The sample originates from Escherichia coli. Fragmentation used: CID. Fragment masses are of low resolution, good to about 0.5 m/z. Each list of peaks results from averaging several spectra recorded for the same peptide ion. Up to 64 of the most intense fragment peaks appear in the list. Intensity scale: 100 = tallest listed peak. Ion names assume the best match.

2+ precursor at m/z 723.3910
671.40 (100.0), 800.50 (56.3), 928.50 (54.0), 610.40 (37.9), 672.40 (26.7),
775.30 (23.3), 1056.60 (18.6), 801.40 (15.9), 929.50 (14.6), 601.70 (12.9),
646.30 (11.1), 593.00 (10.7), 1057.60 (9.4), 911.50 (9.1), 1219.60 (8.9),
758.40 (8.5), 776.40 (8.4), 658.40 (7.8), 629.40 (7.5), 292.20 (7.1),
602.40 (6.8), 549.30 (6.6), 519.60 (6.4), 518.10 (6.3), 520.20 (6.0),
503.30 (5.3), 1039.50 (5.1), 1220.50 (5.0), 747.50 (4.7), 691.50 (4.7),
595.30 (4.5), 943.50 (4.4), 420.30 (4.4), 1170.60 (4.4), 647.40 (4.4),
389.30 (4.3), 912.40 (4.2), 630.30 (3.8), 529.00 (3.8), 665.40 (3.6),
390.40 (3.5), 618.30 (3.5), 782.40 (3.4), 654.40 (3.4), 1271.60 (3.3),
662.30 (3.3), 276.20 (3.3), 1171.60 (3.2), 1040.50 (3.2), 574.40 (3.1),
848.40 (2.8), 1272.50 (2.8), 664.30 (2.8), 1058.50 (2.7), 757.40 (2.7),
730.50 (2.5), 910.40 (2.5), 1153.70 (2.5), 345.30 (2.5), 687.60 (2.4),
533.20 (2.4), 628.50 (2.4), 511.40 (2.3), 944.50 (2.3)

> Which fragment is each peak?
y6 = 671.40; y7 = 800.50; y8 = 928.50; y10++ = 610.40; y6 M+1 = 672.40; b6 = 775.30; y9 = 1056.60; y7 M+1 = 801.40; y8 M+1 = 929.50; b5 = 646.30; y8-NH3 = 911.50; y10 = 1219.60; b6-NH3 = 758.40; b6 M+1 = 776.40; b5-NH3 = 629.40; y4 = 503.30; y10 M+1 = 1220.50; b8 = 943.50; b10 = 1170.60; b5 M+1 = 647.40; y3 = 389.30; y8-NH3 M+1 = 912.40; b5-NH3 M+1 = 630.30; a5 = 618.30; y7-H2O = 782.40; y6-NH3 = 654.40; b11 = 1271.60; y2 = 276.20; b10 M+1 = 1171.60; y5 = 574.40; b11 M+1 = 1272.50; b6-H2O = 757.40; y8-H2O = 910.40; b10-NH3 = 1153.70; b5-H2O = 628.50; b8 M+1 = 944.50

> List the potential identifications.
LLYQQEPANLTR
Match probability: 0.99
Other contenders: n/a

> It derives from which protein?
Bacteriophage adsorption protein A (nfrA, P31600), residues 370 to 381.

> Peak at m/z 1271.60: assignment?
The ion b11 gives the peak at m/z 1271.60; it corresponds to the first 11 residues (LLYQQEPANLT), charge 1+.

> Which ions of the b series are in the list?
b5, b6, b8, b10 and b11.